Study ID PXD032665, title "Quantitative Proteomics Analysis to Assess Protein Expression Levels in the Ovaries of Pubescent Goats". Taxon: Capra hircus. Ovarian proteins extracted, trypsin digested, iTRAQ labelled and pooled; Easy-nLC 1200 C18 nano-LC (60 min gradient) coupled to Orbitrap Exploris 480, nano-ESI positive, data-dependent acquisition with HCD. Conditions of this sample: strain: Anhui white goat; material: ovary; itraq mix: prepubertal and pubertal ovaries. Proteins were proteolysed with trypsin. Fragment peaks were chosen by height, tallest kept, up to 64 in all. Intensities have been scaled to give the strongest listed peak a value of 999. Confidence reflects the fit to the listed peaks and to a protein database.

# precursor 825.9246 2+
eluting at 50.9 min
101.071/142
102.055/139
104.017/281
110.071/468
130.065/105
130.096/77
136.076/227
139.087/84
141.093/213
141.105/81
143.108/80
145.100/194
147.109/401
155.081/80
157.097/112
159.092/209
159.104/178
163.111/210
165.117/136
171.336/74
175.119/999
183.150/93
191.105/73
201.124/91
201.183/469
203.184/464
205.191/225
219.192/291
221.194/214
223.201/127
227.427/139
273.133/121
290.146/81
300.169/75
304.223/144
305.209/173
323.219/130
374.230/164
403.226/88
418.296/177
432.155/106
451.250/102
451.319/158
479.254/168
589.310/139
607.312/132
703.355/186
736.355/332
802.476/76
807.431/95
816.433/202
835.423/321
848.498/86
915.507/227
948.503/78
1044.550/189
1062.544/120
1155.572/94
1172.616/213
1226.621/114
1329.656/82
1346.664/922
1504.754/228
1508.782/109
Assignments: 101.071 is immonium Q, 102.055 is immonium E, 159.092 is immonium W, 175.119 is y1, 290.146 is y2, 305.209 is intact tag, 403.226 is y3, 479.254 is b1, 589.310 is y4, 607.312 is b2, 703.355 is y5, 736.355 is b3, 807.431 is a4, 816.433 is y6, 835.423 is b4, 915.507 is y7, 948.503 is b5, 1044.550 is y8, 1062.544 is b6, 1155.572 is y9-NH3, 1172.616 is y9
Hits:
- [iTRAQ8plex]-C[Propionamide]QEVINWLDR - probable
Formula: C65[13C]7H115N20[15N]O21S
Monoisotopic mass: 1649.8502 Da
Backbone bonds with an ion: 9 of 9
From protein: Heat shock-related 70 kDa protein 2 (HSPA2, Q9TUG3)
Protein positions: 577-586
Taxon: Capra hircus